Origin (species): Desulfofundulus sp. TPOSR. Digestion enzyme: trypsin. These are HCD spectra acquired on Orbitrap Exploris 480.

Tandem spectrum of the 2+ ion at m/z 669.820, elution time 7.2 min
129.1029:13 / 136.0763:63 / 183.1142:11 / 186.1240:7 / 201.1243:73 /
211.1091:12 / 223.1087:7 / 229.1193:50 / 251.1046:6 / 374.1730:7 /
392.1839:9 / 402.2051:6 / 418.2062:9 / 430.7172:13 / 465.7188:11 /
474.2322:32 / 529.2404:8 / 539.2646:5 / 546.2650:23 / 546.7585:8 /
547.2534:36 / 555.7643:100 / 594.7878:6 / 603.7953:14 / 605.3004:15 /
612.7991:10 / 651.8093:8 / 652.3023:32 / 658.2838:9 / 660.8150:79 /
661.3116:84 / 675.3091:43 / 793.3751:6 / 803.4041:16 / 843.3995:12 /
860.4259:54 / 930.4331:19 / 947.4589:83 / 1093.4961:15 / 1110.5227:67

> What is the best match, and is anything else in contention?
EVYSGKEQREN, 0.99

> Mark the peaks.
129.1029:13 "?" / 136.0763:63 "immonium Y" / 183.1142:11 "?" / 186.1240:7 "int(GK)" / 201.1243:73 "a2" /
211.1091:12 "b2-H2O" / 223.1087:7 "int(YS-CO)" / 229.1193:50 "b2" / 251.1046:6 "int(YS)" / 374.1730:7 "b3-H2O" /
392.1839:9 "b3" / 402.2051:6 "y6²⁺" / 418.2062:9 "y3" / 430.7172:13 "y7²⁺" / 465.7188:11 "y8-NH3²⁺" /
474.2322:32 "y8²⁺" / 529.2404:8 "y4-NH3" / 539.2646:5 "?" / 546.2650:23 "y4" / 546.7585:8 "y9-H2O²⁺" /
547.2534:36 "y9-NH3²⁺" / 555.7643:100 "y9²⁺" / 594.7878:6 "b10-H2O²⁺" / 603.7953:14 "b10²⁺" / 605.3004:15 "y10²⁺" /
612.7991:10 "?" / 651.8093:8 "?" / 652.3023:32 "?" / 658.2838:9 "y5-NH3" / 660.8150:79 "prec-H2O²⁺" /
661.3116:84 "prec-NH3²⁺" / 675.3091:43 "y5" / 793.3751:6 "b7" / 803.4041:16 "y6" / 843.3995:12 "y7-NH3" /
860.4259:54 "y7" / 930.4331:19 "y8-NH3" / 947.4589:83 "y8" / 1093.4961:15 "y9-NH3" / 1110.5227:67 "y9"

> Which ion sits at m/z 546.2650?
It is y4 at m/z 546.2650: the last 4 residues (QREN), charge 1+.